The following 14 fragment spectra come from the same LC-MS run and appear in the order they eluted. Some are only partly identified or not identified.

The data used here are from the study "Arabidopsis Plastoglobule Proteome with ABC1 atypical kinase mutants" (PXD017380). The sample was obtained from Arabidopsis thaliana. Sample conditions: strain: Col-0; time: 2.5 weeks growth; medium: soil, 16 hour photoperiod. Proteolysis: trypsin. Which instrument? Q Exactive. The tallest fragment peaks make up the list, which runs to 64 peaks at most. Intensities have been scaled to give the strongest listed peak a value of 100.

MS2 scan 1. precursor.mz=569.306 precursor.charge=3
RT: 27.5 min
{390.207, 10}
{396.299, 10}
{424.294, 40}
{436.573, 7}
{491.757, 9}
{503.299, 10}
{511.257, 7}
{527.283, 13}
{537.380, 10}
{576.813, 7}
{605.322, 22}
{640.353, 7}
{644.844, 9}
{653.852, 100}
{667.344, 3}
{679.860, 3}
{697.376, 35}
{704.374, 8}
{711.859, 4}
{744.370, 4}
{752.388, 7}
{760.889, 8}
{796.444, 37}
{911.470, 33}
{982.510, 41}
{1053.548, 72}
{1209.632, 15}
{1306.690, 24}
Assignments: y3 390.207, y4 503.299, y5 640.353, y6 697.376, y7 796.444, y8 911.470, y9 982.510, y9^2+ 491.757, y10 1053.548, y10^2+ 527.283, y11^2+ 576.813, y12 1209.632, y12^2+ 605.322, y13 1306.690, y13^2+ 653.852, y14^2+ 704.374, y13-H2O^2+ 644.844, y15-H2O^2+ 752.388
Call: IANTPGVAADVGHINTR
How sure: 0.99
PTMs: none | Chemical formula: C72H120N24O24 | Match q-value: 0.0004 | Neutral mass: 1704.896 Da

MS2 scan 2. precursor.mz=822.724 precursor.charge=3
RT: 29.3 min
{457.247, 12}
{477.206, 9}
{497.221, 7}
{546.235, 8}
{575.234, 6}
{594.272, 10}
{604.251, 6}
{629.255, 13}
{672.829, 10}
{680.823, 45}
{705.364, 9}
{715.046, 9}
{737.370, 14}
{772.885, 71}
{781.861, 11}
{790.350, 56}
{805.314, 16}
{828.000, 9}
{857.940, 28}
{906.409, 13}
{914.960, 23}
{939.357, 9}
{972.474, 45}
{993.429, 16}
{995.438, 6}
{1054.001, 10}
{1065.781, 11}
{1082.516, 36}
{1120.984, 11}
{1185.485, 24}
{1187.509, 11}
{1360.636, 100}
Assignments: y8 906.409, y13 1360.636, y13^2+ 680.823, y14^2+ 737.370, y15^2+ 772.885, y17^2+ 857.940, y18^2+ 914.960, y19^2+ 972.474, y20^2+ 1054.001, y21^2+ 1082.516, b11 993.429, b9-H2O 805.314
Call: GGSTGYDNAVALP[+15.9949]AGGRGDEEELSK
How sure: 0.35
Other possibilities: something unlisted 0.65
Neutral mass: 2465.150 Da

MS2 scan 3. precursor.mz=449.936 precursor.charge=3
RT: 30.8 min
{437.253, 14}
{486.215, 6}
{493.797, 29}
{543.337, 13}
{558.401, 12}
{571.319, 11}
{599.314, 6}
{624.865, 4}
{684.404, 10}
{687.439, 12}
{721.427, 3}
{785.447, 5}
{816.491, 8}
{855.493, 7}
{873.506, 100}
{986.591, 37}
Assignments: none
Call: no confident match
Neutral mass: 1346.786 Da

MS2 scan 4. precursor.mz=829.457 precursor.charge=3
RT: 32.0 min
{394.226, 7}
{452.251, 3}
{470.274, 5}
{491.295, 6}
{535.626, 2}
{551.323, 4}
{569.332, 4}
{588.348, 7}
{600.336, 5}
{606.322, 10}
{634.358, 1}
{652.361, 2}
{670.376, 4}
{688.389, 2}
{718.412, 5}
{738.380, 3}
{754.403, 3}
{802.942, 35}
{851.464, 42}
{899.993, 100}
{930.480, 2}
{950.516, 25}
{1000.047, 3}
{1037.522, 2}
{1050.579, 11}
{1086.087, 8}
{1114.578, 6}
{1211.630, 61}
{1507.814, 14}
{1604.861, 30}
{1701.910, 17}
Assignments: y6 718.412, y8 930.480, y10 1114.578, y11 1211.630, y11^2+ 606.322, y12^2+ 670.376, y14 1507.814, y14^2+ 754.403, y15 1604.861, y15^2+ 802.942, y16 1701.910, y16^2+ 851.464, y17^2+ 899.993, y18^2+ 950.516, y19^2+ 1000.047, y20^2+ 1050.579, y21^2+ 1086.087, b7 688.389, b6-H2O 569.332, internal-PPPAK 491.295, internal-PPPPAK 588.348
Call: TTIATVTPPPPAKPPSPDITITDR
How sure: 0.99
PTMs: none | Chemical formula: C111H184N28O36 | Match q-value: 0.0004 | Neutral mass: 2485.349 Da

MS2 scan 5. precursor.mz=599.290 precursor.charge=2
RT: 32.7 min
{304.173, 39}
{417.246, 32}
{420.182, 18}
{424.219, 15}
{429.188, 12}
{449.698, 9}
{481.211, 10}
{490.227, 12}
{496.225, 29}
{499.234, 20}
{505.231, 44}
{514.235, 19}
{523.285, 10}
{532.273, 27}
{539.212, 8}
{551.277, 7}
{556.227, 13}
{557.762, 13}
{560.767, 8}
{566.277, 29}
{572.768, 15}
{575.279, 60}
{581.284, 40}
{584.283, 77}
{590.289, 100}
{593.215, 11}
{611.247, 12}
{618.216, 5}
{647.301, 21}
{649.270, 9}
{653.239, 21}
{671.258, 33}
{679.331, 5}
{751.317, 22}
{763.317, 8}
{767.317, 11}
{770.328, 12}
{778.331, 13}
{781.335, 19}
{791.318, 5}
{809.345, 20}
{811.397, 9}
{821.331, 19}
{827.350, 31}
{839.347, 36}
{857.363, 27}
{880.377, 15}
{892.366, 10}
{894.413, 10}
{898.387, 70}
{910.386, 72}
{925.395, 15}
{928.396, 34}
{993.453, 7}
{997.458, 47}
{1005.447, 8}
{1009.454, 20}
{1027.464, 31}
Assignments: y3 417.246, y4 532.273, y5 671.258, y6 770.328, y7 857.363, y7^2+ 429.188, y8 928.396, y9 1027.464, y9^2+ 514.235, b8 781.335, b9 894.413, y7-H2O 839.347, y7-H2O^2+ 420.182, y8-H2O 910.386, y9-H2O 1009.454, y9-H2O^2+ 505.231, b8-H2O 763.317, b10-H2O 1005.447, parent-H2O^2+ 590.289
Call: GLVASVDDLER, carrying an aluminium ion in place of three protons (+23.958 Da) at an undetermined site
How sure: 0.90
Neutral mass: 1196.565 Da

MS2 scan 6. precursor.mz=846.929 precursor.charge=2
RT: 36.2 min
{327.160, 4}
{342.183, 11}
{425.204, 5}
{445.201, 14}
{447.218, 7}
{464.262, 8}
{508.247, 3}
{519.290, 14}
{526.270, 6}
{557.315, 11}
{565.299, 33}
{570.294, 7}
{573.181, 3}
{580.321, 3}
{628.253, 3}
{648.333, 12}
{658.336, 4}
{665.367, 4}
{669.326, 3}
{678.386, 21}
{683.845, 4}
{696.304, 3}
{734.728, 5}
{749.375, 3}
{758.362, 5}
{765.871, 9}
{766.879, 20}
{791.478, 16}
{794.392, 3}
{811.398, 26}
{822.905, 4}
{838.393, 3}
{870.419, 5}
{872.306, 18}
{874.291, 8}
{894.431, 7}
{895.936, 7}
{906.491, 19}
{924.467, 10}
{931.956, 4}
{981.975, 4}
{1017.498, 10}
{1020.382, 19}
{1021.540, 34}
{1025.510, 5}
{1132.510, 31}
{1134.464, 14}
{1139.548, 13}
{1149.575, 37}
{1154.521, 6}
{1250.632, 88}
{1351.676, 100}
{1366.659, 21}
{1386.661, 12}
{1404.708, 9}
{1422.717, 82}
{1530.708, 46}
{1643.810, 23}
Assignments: y4 565.299, y5 678.386, y6 791.478, y7 906.491, y8 1021.540, y9 1149.575, y10 1250.632, y11 1351.676, y12 1422.717, y14^2+ 811.398, b4 342.183, y3-NH3 447.218, y12-H2O 1404.708, y13-H2O^2+ 766.879, b6-H2O 526.270
Call: AAQATTQDDLLTW[+31.9898]VK
How sure: 0.85
Other possibilities: something unlisted 0.15
PTMs: dioxidation on W13 | Chemical formula: C73H117N19O27 | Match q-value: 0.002 | Neutral mass: 1691.843 Da

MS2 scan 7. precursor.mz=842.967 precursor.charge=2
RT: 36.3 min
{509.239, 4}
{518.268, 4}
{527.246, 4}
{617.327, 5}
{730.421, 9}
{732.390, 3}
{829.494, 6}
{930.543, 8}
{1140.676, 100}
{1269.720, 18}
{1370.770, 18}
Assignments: y6 518.268, y8 730.421, y9 829.494, y10 930.543, y12 1140.676, y13 1269.720, y14 1370.770, b6-H2O 527.246
Call: AAATTEPLTVLVTGAGGR
How sure: 0.90
PTMs: none | Chemical formula: C72H125N21O25 | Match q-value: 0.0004 | Neutral mass: 1683.919 Da

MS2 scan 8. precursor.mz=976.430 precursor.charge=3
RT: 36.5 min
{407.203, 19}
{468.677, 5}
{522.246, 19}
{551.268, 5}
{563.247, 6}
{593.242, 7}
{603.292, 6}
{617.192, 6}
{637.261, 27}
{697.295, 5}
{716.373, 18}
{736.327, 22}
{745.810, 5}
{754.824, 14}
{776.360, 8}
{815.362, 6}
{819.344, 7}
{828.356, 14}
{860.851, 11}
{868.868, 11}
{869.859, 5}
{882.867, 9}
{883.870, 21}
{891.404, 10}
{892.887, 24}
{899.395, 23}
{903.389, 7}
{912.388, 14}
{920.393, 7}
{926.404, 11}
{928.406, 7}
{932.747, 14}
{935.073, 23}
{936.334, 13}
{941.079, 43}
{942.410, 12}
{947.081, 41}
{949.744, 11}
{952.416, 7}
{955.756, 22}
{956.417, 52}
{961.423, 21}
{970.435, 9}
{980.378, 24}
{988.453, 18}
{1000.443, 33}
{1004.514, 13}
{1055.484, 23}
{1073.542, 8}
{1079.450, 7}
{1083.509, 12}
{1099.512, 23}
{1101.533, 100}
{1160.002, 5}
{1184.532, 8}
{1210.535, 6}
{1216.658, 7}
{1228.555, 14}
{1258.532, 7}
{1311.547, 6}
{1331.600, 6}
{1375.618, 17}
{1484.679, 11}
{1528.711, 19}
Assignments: none
Call: no confident match
Neutral mass: 2926.268 Da

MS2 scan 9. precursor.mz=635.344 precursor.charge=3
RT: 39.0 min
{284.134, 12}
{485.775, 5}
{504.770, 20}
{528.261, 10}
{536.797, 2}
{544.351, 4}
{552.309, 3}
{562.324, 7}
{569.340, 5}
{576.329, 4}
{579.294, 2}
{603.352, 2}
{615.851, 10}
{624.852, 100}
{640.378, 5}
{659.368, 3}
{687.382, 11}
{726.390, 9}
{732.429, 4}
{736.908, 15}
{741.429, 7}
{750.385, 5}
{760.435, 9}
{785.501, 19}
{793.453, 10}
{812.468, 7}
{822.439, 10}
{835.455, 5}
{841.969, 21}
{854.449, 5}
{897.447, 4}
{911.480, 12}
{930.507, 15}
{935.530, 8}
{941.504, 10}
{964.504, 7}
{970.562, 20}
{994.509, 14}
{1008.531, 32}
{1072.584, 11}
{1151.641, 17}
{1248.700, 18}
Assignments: y5 569.340, y6 640.378, y7 741.429, y8 812.468, y9 941.504, y11 1151.641, y11^2+ 576.329, y12 1248.700, y12^2+ 624.852, y5-NH3 552.309, y12-H2O^2+ 615.851, internal-PWPF 528.261
Call: GAPWPFPPLEATATLAHK
How sure: 0.90
PTMs: none | Chemical formula: C91H134N22O23 | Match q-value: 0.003 | Neutral mass: 1903.010 Da

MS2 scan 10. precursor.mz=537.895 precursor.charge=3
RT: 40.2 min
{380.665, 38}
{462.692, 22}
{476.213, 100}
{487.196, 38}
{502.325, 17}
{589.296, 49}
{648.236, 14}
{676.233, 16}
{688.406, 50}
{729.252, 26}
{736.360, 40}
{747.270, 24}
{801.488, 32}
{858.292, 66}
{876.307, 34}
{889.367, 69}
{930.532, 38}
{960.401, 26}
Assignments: y4 476.213, y5 589.296, y6 736.360, y7 889.367, y8 960.401, b7 876.307, b4-H2O 487.196, b7-H2O 858.292
Call: QFNDFAEFLGDER + an aluminium ion in place of three protons (+23.958 Da) (site open)
How sure: 0.40
Other possibilities: something unlisted 0.60
Neutral mass: 1610.663 Da

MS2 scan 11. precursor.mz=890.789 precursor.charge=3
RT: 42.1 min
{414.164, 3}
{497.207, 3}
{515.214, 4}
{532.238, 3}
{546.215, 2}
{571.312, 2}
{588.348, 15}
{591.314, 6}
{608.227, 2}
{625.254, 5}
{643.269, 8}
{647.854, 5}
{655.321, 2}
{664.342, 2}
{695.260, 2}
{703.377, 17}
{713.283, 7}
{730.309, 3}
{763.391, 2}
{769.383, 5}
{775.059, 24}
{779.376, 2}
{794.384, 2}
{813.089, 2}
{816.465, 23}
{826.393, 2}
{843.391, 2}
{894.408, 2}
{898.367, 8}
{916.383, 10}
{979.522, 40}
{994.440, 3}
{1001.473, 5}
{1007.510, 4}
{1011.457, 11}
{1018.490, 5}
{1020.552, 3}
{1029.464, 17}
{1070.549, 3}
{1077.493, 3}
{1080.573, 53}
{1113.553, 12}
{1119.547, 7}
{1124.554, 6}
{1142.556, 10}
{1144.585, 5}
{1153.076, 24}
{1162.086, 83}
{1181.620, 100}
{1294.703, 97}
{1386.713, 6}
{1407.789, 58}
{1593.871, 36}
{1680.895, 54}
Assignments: y4 588.348, y5 703.377, y6 816.465, y7 979.522, y8 1080.573, y9 1181.620, y9^2+ 591.314, y10 1294.703, y10^2+ 647.854, y11 1407.789, y12 1593.871, y13 1680.895, y18^2+ 1113.553, y19^2+ 1162.086, y19^3+ 775.059, b10 1077.493, y19-H2O^2+ 1153.076, internal-PSDN 414.164, internal-PSDNT 515.214, internal-PSDNTQ 643.269
Call: FSLPSDNTQSWLLTTYLDK[+57.0215]DLR
How sure: 0.65
Other possibilities: something unlisted 0.35
Neutral mass: 2669.345 Da

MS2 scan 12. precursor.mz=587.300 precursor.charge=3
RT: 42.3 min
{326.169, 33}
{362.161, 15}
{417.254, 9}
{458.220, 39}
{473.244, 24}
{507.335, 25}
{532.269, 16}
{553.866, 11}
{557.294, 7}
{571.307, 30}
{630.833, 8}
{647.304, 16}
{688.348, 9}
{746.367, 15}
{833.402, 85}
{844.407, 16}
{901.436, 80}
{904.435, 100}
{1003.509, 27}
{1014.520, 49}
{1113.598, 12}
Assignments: y3 458.220, y4 571.307, y6 844.407, y7 901.436, y8 1014.520, y9 1113.598, y9^2+ 557.294, y10^2+ 630.833, y11^2+ 688.348, b6 647.304, b7 746.367, b10 1003.509, internal-PID 326.169
Call: SSPIDFVIGSWIHC[+71.0371]K
How sure: 0.75
Other possibilities: something unlisted 0.25
Neutral mass: 1758.878 Da

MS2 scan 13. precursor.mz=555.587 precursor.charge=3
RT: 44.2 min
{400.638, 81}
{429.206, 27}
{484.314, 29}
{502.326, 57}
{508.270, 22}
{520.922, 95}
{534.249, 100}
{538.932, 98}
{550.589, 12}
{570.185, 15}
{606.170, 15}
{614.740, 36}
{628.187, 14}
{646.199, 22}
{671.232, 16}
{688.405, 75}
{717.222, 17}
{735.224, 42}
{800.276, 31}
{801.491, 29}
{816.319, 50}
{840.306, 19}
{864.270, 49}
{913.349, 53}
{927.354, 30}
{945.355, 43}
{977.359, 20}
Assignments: y4 502.326, y5 688.405, y6 801.491, b6 735.224, b7 864.270, b8 977.359, y4-H2O 484.314, b6-CH4SO 671.232, b6-H2O 717.222, b7-CH4SO 800.276
Call: M[+15.9949]AEYAEELWELLK and an aluminium ion in place of three protons (+23.958 Da), position not fixed by the fragments
How sure: 0.40
Other possibilities: something unlisted 0.60
Neutral mass: 1663.739 Da

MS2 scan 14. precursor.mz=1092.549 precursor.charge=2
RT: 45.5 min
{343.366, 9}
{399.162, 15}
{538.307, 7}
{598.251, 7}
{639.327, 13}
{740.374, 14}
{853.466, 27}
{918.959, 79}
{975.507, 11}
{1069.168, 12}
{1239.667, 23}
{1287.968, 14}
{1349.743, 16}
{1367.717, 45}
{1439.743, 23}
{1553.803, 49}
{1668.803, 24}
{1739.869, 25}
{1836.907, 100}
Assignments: y5 639.327, y6 740.374, y7 853.466, y10 1239.667, y11 1367.717, y13 1553.803, y14 1668.803, y15 1739.869, y16 1836.907, y16^2+ 918.959, y17^2+ 975.507, internal-PADN[+0.9840]AQ 598.251
Call: FSLPADN[+0.9840]AQSWLLTTYLDK
How sure: 0.35
Other possibilities: FSLPADNAQ[+0.9840]SWLLTTYLDK 0.35; something unlisted 0.30
The doubt is over which residue is modified.
Neutral mass: 2183.083 Da